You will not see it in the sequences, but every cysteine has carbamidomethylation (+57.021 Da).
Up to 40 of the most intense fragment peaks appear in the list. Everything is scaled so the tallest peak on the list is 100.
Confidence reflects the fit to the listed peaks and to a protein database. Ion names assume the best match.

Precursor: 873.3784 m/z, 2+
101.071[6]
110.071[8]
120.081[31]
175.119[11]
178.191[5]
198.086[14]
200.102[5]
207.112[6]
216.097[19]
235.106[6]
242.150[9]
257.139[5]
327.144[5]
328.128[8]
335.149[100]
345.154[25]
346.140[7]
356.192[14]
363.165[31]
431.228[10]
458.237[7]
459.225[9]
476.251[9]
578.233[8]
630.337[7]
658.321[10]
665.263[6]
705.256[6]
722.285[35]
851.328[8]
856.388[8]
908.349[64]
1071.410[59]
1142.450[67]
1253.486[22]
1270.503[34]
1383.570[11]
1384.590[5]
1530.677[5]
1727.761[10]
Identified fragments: 175.12 is y1, 335.15 is y2, 578.23 is y5, 665.26 is y6, 722.29 is y7, 851.33 is y8, 908.35 is y9, 1071.41 is y10, 1142.45 is y11, 1270.50 is y12, 216.10 is b2, 363.17 is b3, 476.25 is b4, 705.26 is y7-NH3, 1253.49 is y12-NH3, 198.09 is b2-H2O, 345.15 is b3-H2O, 346.14 is b3-NH3, 458.24 is b4-H2O, 459.23 is b4-NH3, 658.32 is b6-NH3, 101.07 is a1, 200.10 is internal QA, 207.11 is internal SF-CO, 235.11 is internal SF, 242.15 is internal LQ, 120.08 is F immonium
Putative peptide: QSFLQAYGEGSGADCR
P(correct): 99%
Modified residues: only the fixed ones
Elemental formula: C72H108N22O27S
Calculated monoisotopic mass: 1744.7475 Da
Precursor error: -3.0 ppm
Matched intensity: 86%
Bond coverage: 12 of 15
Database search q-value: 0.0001
Measured neutral mass: 1744.742 Da

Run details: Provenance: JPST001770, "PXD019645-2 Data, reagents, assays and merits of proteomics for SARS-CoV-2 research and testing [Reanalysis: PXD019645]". Digestion was done with trypsin. The spectra were recorded on Orbitrap Fusion Lumos.